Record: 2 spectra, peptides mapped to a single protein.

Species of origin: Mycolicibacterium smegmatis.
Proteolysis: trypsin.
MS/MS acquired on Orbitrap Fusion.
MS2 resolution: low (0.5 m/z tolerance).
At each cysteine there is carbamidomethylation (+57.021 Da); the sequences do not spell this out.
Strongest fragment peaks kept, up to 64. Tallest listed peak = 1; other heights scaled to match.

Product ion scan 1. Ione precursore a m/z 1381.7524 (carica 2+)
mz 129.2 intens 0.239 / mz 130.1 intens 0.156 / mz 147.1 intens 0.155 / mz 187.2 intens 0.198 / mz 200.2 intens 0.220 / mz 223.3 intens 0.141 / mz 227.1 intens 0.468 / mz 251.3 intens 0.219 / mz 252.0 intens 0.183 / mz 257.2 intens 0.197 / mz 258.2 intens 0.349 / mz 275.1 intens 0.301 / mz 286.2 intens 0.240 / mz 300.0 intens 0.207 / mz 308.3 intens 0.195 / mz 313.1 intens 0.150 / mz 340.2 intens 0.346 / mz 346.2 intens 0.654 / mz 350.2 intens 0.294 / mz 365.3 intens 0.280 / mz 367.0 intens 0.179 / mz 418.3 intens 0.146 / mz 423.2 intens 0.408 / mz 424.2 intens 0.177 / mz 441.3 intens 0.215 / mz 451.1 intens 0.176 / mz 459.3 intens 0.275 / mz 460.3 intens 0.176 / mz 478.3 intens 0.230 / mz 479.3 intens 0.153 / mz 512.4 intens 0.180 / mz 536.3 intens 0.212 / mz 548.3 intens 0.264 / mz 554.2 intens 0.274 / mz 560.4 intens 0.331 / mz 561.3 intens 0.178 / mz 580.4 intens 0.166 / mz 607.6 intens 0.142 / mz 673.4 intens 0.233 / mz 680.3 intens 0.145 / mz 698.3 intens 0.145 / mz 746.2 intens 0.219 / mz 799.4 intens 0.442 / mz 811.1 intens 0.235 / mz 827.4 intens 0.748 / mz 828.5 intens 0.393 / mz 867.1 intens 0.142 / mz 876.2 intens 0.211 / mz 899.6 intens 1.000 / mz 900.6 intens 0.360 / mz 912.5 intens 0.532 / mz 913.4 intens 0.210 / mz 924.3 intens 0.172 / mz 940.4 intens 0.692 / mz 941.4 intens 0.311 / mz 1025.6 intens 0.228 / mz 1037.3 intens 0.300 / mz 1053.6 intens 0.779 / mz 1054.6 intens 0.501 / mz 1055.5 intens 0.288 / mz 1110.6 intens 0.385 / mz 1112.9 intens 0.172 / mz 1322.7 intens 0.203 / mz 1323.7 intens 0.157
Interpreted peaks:
  147.1 y_1+
  275.1 y_2+
  346.2 y_3+
  459.3 y_4+
  560.4 y_5+
  673.4 y_6+
  899.6 y_8+
  1037.3 y_19++
  350.2 b_3+
  827.4 b_8+
  940.4 b_9+
  1053.6 b_10+
  1110.6 b_11+
  1322.7 b_13+
  876.2 b_17++
  257.2 y_2-H2O+
  258.2 y_2-NH3+
  441.3 y_4-H2O+
  548.3 a_5+
  799.4 a_8+
  1025.6 a_10+
  828.5 b_8+ 13C
  900.6 y_8+ 13C
  941.4 b_9+ 13C
  1054.6 b_10+ 13C
Putative peptide: YGELLGGHLIGPDVSELLPELTLAQK
Confidence in the match: 99%

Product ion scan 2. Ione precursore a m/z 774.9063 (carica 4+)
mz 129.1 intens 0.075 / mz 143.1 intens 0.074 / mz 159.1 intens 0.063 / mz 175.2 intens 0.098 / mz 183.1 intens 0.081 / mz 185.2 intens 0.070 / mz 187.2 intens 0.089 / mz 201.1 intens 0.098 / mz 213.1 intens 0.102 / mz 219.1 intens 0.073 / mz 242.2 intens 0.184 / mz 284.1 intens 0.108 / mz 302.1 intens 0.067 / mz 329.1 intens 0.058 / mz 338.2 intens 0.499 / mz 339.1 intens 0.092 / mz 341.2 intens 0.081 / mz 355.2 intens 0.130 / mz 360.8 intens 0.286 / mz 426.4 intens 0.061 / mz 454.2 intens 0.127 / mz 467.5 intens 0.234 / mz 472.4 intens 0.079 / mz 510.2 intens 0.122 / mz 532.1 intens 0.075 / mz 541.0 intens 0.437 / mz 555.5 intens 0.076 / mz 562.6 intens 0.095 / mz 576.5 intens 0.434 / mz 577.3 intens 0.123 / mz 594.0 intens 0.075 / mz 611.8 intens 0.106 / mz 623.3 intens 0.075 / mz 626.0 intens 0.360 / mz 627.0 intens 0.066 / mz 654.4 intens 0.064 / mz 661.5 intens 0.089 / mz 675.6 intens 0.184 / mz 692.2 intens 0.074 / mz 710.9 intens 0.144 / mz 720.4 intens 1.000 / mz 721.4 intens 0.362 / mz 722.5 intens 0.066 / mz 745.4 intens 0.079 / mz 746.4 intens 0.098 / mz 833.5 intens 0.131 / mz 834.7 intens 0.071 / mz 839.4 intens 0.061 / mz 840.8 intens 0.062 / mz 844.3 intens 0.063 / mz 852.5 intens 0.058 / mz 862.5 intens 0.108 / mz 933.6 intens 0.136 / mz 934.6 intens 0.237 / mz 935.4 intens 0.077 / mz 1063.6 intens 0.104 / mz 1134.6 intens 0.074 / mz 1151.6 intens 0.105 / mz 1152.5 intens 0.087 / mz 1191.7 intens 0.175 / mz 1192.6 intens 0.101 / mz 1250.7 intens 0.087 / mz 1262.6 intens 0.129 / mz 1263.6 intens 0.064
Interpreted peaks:
  175.2 y_1+
  338.2 y_2+
  510.2 y_4+
  623.3 y_5+
  720.4 y_6+
  360.8 y_6++
  833.5 y_7+
  934.6 y_8+
  1063.6 y_9+
  1191.7 y_11+
  1262.6 y_12+
  242.2 b_2+
  355.2 b_3+
  426.4 b_4+
  862.5 b_8+
  933.6 b_9+
  467.5 b_9++
  541.0 b_10++
  1151.6 b_11+
  576.5 b_11++
  1250.7 b_12+
  626.0 b_12++
  675.6 b_13++
  710.9 b_14++
  746.4 b_15++
  852.5 b_17-H2O++
  721.4 y_6+ 13C
  935.4 y_8+ 13C
  1152.5 b_11+ 13C
  1192.6 y_11+ 13C
  1263.6 y_12+ 13C
Putative peptide: LQLAHVAEAM(+15.99)AVVAAETIAGAETLPLGDYR
Confidence in the match: 99%

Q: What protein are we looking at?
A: Dihydrolipoyl dehydrogenase (lpd, I7FX95).

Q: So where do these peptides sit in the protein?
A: LQLAHVAEAMAVVAAETIAGAETLPLGDYR (314-343), YGELLGGHLIGPDVSELLPELTLAQK (403-428).

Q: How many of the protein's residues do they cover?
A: Of 464 residues, they cover 56 (12%).